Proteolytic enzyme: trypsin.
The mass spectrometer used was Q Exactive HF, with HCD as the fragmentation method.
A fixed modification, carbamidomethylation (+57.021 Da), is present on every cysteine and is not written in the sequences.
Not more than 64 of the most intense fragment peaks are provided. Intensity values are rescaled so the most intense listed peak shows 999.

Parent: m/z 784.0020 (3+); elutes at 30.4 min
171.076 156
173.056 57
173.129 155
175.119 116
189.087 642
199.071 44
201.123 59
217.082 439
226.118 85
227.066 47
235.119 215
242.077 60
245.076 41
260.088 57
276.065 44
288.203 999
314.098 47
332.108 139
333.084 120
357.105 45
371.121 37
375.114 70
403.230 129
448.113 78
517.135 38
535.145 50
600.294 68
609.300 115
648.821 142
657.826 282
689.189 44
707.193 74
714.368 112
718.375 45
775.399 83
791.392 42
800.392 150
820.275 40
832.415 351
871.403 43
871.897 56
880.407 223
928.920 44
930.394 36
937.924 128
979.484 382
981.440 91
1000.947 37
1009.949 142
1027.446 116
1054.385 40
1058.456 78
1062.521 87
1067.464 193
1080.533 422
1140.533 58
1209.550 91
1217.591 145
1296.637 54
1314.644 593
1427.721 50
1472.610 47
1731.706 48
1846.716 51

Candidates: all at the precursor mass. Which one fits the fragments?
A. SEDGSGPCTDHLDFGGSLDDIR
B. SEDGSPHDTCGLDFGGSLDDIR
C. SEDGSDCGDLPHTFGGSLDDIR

C, i.e. SEDGSDCGDLPHTFGGSLDDIR. Matching the b and y ions to the spectrum gives 13 for A, 13 for B and 22 for C.

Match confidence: confident
Peak assignments:
173.056,int DG
173.129,int SL-CO
175.119,y1
189.087,a2
199.071,b2-H2O
201.123,int SL
217.082,b2
227.066,int ED-H2O
235.119,int PH
242.077,int DGS-H2O
245.076,int ED
260.088,int DGS
276.065,int DC
288.203,y2
314.098,b3-H2O
332.108,b3
333.084,int DCG
371.121,b4-H2O
375.114,int DGSD
403.230,y3
448.113,int DCGD
600.294,y11-H2O 2+
609.300,y11 2+
648.821,y12-H2O 2+
657.826,y12 2+
714.368,y13 2+
718.375,y6
775.399,y7
791.392,y15-H2O 2+
800.392,y15 2+
832.415,y8
871.403,y16-H2O 2+
871.897,y16-NH3 2+
880.407,y16 2+
928.920,y17-H2O 2+
937.924,y17 2+
979.484,y9
981.440,y18 2+
1000.947,y19-H2O 2+
1009.949,y19 2+
1058.456,y20-H2O 2+
1062.521,y10-H2O
1067.464,y20 2+
1080.533,y10
1217.591,y11
1296.637,y12-H2O
1314.644,y12
1427.721,y13